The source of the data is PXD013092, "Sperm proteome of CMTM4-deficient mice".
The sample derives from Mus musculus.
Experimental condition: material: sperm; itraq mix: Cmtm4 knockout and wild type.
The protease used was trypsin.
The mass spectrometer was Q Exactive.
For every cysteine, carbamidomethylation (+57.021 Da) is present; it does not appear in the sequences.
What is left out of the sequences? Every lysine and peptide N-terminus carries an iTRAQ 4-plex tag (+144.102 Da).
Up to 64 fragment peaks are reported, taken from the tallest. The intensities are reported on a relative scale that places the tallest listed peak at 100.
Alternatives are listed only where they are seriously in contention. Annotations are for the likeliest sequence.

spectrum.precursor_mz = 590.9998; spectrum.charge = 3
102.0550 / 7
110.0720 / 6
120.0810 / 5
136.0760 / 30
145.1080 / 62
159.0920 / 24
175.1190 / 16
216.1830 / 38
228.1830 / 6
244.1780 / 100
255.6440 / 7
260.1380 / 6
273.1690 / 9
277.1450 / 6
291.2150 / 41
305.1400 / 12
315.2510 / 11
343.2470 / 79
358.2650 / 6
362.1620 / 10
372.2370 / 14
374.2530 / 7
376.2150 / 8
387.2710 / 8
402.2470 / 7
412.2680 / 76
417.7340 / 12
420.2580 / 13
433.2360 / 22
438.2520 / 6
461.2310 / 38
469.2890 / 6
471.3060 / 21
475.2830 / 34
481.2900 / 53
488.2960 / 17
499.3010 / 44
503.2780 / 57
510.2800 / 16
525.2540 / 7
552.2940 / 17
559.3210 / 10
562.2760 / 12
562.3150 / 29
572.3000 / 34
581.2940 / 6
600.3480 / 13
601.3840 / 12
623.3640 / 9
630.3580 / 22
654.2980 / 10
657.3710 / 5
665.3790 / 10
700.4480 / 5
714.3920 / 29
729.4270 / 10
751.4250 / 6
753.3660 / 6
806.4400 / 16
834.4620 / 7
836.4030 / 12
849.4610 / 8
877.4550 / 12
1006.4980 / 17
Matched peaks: 145.1080: cleaved tag, 291.2150: y1, 806.4400: y6, 510.2800: b3, 420.2580: y2, 417.7340: b6-H2O²⁺, 623.3640: b4, 376.2150: b5²⁺, 834.4620: b6-H2O, 402.2470: y2-H2O, 102.0550: imm(E), 255.6440: b3²⁺, 110.0720: imm(H), 751.4250: b5
Proposed peptides:
  LHDLQTISEGLEK, probability 0.90
Matched intensity: 17%
Bonds covered: 6 of 12
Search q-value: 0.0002
Protein match: Dynein, axonemal, heavy chain 10 (Dnah10, D3YYQ8)
Location: 1657-1669
Observed mass: 1769.978 Da
Residues whose order the peaks leave open: L1-D3, T6-I7, S8-L11